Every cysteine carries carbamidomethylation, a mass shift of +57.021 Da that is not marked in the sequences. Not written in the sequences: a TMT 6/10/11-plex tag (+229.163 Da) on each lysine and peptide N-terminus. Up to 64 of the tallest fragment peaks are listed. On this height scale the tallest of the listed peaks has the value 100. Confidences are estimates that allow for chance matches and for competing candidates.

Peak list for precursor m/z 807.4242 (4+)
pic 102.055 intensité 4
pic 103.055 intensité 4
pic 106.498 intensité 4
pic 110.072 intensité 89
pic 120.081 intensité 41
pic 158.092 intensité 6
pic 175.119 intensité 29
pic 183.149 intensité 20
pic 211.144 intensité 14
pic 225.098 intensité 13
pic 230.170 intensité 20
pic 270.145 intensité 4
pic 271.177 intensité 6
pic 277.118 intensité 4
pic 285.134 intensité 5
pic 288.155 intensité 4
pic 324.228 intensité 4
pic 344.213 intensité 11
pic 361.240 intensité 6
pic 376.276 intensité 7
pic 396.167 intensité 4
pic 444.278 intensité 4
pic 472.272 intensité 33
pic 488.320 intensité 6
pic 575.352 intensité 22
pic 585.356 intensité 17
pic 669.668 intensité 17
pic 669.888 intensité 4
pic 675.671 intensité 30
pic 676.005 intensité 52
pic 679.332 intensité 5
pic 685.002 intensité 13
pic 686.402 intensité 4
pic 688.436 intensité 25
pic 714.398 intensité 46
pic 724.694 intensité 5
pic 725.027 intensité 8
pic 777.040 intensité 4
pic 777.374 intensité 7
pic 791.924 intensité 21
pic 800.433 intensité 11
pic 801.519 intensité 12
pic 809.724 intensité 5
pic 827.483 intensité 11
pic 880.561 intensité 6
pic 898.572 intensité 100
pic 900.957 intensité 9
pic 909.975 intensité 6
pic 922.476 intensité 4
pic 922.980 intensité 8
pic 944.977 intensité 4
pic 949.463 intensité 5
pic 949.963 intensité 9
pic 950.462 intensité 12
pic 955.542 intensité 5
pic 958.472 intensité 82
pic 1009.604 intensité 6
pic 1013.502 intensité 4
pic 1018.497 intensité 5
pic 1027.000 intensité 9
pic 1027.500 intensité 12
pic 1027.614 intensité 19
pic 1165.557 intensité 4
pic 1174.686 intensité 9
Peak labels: y1 at 175.119, y4 at 488.320, y5 at 575.352, y6 at 688.436, y7 at 801.519, y8 at 898.572, y9 at 1027.614, y10 at 1174.686, b1 at 344.213, b2 at 472.272, b3 at 585.356, b4 at 714.398, b5 at 827.483, b6 at 955.542, b9(2+) at 669.888, b11(2+) at 791.924, b12(2+) at 900.957, b13(2+) at 958.472, b14(2+) at 1027.000, b14(3+) at 685.002, b16(3+) at 777.040, y1-NH3 at 158.092, y2-NH3 at 271.177, y8-H2O at 880.561, y9-H2O at 1009.604, b13-H2O(2+) at 949.463, b13-NH3(2+) at 949.963, b14-NH3(2+) at 1018.497, a2 at 444.278, a4 at 686.402, PL-CO internal at 183.149, PL internal at 211.144, LSS-H2O internal at 270.145, FE internal at 277.118, HF internal at 285.134, LSS internal at 288.155, PLL internal at 324.228, Imm-E at 102.055, Imm-H at 110.072, Imm-F at 120.081, cleaved tag at 230.170, b16(3+)+i at 777.374, b13-NH3(2+)+i at 950.462, b14(2+)+i at 1027.500
Candidate: NQLEIQNLREDW[Dioxidation]DHFEPLLSSLLR - 90%
Mods: dioxidation on W12 | Share of listed intensity explained: 80% | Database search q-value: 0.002 | Source protein: Pyruvate dehydrogenase phosphatase regulatory subunit, mitochondrial (Pdpr, Q7TSQ8) | Protein positions: 317-340 | Protein's organism: Mus musculus

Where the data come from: The material is from Mus musculus. Recorded for this sample: strain: C57BL/6 background; material: tibialis anterior muscle; health: mixed: healthy and Duchenne muscular dystrophy models; time: 16 weeks of age; multiplexed genotypes: wild type, mdx, mdx52 (3 mice each); fraction: IEF fraction 48. The digesting enzyme was trypsin. Instrument: Q Exactive, HCD.